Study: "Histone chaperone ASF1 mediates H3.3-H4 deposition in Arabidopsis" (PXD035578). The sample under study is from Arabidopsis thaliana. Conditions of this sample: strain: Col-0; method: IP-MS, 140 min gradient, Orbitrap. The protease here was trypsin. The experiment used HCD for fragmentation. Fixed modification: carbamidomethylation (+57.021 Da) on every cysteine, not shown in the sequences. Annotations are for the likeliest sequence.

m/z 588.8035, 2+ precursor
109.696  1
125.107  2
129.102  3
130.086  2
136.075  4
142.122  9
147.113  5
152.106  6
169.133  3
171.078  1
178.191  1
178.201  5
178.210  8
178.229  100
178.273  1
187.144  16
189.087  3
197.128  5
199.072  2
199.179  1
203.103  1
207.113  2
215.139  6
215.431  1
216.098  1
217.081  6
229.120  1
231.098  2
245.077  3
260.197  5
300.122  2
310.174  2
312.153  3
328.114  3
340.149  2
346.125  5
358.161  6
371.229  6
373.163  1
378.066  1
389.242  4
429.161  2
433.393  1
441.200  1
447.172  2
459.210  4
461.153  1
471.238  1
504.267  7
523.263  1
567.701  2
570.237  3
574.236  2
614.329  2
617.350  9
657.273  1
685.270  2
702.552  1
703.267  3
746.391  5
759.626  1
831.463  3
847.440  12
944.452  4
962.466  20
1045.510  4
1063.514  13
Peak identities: y_1 +K = 147.113; y_2 +L = 260.197; y_3 +E = 389.242; y_4 +D = 504.267; y_5 +L = 617.350; y_6 +E = 746.391; y_7 +T = 847.440; y_8 +D = 962.466; y_9 +T = 1063.514; b_2 +LT = 215.139; y_1-H2O = 129.102; y_1-NH3 = 130.086; y_3-H2O = 371.229; y_8-H2O = 944.452; y_9-H2O = 1045.510; b_2-H2O = 197.128; b_3-H2O = 312.153; a_2 = 187.144; internal DTE-H2O = 328.114; internal ELD-H2O = 340.149; internal DTE = 346.125; internal ELD = 358.161; internal TDTE = 447.172; internal DTEL = 459.210
Top hit: LTDTELDELK (confidence 99%)
Chemical formula: C50H85N11O21
Calculated monoisotopic mass: 1175.5921 Da
Intensity explained: 43%
Cleavages seen: 9 of 9
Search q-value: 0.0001
Measured neutral mass: 1175.592 Da
Order not fixed by the main ion series: none